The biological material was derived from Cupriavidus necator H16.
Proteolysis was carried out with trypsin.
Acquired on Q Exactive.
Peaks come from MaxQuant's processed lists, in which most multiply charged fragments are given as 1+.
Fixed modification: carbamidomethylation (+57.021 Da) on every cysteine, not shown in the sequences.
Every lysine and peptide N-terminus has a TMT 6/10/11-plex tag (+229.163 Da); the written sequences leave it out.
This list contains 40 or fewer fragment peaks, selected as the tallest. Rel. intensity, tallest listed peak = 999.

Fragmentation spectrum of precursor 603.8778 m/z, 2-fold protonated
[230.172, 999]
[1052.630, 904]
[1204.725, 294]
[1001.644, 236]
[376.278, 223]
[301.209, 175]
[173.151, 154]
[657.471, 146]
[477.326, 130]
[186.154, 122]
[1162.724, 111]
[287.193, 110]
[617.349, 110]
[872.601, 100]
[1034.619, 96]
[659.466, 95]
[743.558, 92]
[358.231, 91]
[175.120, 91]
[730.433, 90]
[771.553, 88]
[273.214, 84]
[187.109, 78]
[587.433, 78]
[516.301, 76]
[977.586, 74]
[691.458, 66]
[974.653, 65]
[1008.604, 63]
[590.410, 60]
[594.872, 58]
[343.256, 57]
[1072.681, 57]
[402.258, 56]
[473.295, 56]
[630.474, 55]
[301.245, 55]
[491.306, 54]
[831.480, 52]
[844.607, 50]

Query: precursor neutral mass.
It is 1205.741 Da, since (m/z − 1.00728) × 2 gives that value.

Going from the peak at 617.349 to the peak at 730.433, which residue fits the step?
Observed 113.084, residue mass 113.084, matched to leucine or isoleucine (L/I).

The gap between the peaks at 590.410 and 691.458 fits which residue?
The gap amounts to 101.048; the matching residue is threonine (T) at residue mass 101.048.

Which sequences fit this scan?
#1 GAGTTLTK: 0.99

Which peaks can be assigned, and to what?
376.278: y1
477.326: y2
590.410: y3
691.458: y4
287.193: b1
358.231: b2
516.301: b4
617.349: b5
730.433: b6
831.480: b7
594.872: prec-H2O(2+)
230.172: intact tag